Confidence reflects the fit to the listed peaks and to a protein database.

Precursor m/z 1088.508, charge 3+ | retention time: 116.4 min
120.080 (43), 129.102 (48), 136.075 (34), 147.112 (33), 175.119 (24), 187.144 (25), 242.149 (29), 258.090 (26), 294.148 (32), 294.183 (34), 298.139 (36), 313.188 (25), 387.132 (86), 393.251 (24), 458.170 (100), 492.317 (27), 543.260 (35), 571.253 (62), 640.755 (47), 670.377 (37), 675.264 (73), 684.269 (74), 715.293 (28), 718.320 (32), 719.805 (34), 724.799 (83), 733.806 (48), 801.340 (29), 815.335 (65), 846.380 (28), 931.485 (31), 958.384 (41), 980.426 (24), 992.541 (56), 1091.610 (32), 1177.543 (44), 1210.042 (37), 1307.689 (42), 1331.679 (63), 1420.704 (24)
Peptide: ERQDADGQMKELQDQLEAEQYFSTLYK (prob. 0.60) or other (prob. 0.40)
Neutral mass: 3262.502 Da
Matched peaks: y(1) at 147.112 | b(6) at 715.293 | y(1)-18 at 129.102 | b(10)-18^2 at 571.253 | imm F at 120.080 | imm Y at 136.075
Likely also present: LTPPVQEEMGHC[Carbamidomethyl]DSVYLSEVGDTQVVVFK (3+), giving y(2) at 294.183 | y(3) at 393.251 | y(4) at 492.317 | y(9) at 992.541 | y(10) at 1091.610 | y(12) at 1307.689

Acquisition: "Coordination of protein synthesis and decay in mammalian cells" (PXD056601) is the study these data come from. The material is from Mus musculus. Cleavage enzyme: trypsin. The measurements used Orbitrap Exploris 480 as the mass spectrometer and HCD for fragmentation.